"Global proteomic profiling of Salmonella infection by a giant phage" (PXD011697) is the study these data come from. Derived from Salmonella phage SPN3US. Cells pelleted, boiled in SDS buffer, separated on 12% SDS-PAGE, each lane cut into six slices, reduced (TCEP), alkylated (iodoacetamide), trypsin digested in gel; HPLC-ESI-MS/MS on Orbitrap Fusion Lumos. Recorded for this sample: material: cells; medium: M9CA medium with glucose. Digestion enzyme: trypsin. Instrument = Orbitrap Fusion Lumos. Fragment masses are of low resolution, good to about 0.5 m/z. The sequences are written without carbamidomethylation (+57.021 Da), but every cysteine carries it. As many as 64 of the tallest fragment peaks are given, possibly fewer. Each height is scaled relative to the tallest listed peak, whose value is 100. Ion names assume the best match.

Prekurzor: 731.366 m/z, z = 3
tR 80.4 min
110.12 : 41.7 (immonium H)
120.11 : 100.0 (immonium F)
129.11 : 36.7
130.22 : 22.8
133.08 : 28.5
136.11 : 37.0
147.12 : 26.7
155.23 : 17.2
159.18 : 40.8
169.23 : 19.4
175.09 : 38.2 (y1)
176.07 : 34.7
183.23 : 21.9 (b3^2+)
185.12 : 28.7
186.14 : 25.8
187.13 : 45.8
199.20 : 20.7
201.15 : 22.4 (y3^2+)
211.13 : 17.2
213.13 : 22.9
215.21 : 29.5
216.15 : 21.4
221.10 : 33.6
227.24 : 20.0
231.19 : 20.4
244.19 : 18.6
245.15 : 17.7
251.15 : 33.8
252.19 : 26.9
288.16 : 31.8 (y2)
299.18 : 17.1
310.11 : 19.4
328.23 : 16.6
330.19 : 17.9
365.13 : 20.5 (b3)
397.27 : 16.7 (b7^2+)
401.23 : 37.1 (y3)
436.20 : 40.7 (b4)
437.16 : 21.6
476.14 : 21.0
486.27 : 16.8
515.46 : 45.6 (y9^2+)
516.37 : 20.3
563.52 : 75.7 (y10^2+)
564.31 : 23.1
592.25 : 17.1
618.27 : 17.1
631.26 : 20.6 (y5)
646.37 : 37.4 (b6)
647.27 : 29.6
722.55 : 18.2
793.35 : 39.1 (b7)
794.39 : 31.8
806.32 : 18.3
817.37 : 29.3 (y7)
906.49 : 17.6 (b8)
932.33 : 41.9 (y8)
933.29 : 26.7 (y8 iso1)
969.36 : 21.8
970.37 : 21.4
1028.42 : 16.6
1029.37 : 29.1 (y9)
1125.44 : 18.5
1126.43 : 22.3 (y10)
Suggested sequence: HNIAPIFICPPN[Deamidated]ADDDLLR (98%)
Modified residues: deamidation on N12
Molecular formula: C97H150N26O30S
Calculated monoisotopic mass: 2191.0732 Da
Intensity explained: 42%
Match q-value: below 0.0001
Measured neutral mass: 2191.076 Da